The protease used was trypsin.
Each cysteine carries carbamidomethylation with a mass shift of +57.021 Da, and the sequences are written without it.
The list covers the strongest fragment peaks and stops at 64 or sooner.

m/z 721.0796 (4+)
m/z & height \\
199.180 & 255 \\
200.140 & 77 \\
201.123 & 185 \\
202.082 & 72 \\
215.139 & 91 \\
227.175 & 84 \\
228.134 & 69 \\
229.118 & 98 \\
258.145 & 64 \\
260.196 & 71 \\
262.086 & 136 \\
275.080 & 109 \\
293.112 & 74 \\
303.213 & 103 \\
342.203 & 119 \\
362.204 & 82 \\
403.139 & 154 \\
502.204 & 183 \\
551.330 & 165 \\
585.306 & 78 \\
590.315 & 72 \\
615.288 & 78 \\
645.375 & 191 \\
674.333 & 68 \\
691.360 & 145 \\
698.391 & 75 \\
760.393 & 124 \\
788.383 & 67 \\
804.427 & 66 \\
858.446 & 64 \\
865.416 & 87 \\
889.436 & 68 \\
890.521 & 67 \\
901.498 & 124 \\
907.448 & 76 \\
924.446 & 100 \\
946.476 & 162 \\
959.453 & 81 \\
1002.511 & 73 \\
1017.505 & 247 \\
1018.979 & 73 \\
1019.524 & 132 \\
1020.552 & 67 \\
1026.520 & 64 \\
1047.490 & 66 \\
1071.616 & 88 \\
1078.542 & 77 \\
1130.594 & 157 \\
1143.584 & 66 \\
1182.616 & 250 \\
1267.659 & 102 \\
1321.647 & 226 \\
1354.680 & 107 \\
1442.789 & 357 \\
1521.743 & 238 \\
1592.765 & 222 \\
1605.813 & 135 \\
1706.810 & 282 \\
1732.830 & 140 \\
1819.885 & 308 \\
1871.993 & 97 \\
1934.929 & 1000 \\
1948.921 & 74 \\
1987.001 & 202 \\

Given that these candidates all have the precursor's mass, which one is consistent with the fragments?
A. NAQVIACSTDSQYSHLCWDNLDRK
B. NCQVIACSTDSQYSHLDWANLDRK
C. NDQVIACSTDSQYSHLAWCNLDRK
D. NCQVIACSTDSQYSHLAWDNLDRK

Best fit: D

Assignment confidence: firm, 99%
Matched peaks: 275.080 [b2], 303.213 [y2], 403.139 [b3], 502.204 [b4], 615.288 [b5], 645.375 [y5], 760.393 [y6], 924.446 [y15^2+], 946.476 [y7], 1017.505 [y8], 1130.594 [y9], 1267.659 [y10], 1354.680 [y11], 1732.830 [y14], 1948.921 [y16]
Apparently also in the isolation window: LIDINAAESGIYENEPTRR [z=3] - 227.175 [b2], 342.203 [b3], 1321.647 [y11], 1592.765 [y14], 1706.810 [y15], 1819.885 [y16]